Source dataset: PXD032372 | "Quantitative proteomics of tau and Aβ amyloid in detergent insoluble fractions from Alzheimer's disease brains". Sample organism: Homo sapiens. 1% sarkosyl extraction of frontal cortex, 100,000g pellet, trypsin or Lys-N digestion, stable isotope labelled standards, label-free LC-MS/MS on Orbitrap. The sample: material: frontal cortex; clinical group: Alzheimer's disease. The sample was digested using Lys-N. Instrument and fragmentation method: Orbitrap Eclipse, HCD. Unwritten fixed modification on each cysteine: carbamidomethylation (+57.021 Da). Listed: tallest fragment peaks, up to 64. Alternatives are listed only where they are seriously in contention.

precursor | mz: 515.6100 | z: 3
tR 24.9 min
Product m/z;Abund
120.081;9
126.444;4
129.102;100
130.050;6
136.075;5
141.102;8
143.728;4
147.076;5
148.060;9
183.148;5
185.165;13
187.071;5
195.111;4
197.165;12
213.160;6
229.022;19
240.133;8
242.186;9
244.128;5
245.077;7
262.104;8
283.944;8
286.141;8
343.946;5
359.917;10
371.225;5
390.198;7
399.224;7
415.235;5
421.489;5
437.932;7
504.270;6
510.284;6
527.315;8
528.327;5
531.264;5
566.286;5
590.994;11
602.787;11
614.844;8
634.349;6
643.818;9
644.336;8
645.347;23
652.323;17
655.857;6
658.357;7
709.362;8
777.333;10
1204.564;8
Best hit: KLVGEIKEEEKNE
P(correct): 0.99
Modified residues: none
Molecular formula: C66H113N17O25
Organism: Homo sapiens
Neutral mass: 1543.808 Da
Peaks accounted for:
mz,ion
130.050,y1-H2O
148.060,y1
242.186,b2
245.077,y2-NH3
262.104,y2
286.141,internal VGE
371.225,internal EIK
390.198,y3
399.224,internal LVGE
510.284,b5-NH3
527.315,b5
602.787,y10^2+
643.818,y11-NH3^2+
652.323,y11^2+
777.333,y6
1204.564,y10